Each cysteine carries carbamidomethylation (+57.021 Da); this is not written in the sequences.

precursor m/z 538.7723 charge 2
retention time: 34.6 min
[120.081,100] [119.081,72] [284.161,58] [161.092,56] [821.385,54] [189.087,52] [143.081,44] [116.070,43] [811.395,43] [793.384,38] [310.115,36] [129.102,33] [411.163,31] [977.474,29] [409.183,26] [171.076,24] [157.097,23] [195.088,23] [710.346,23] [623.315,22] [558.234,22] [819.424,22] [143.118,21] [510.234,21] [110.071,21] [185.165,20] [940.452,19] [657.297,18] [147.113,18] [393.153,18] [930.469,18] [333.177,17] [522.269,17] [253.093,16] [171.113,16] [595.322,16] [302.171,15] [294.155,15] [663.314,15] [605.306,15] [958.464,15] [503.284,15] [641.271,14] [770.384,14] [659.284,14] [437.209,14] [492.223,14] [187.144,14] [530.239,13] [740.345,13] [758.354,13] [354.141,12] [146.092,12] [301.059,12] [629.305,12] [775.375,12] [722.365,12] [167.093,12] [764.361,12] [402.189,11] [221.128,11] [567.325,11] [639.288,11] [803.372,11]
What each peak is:
147.113 → y1 +K
333.177 → y3 +AD
503.284 → y5 +GI
663.314 → y6 +C
764.361 → y7 +T
821.385 → y8 +G
977.474 → y10 +GV
157.097 → b2 +VG
803.372 → y8-H2O
402.189 → y8-H2O(2+)
129.102 → a2
Possible peptides:
1. VGVGTCGIADK (confident, 99%)
Modifications: only the fixed ones | Elemental formula: C44H77N13O16S | Precursor error: -2.9 ppm | Intensity explained: 16% | Bond coverage: 8 of 10 | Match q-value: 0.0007 | Measured neutral mass: 1075.530 Da | Stretches of unproven order: G7-I8, A9-D10

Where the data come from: Organism of origin: Homo sapiens. Recorded for this sample: strain: OSU-CLL; material: cells; treatment: alkyne-tagged analog 19; time: 2 h; extract: click-chemistry biotin azide streptavidin pull-down, tryptic digest. Enzyme: trypsin. MS/MS on Orbitrap Fusion Lumos, fragmentation by HCD.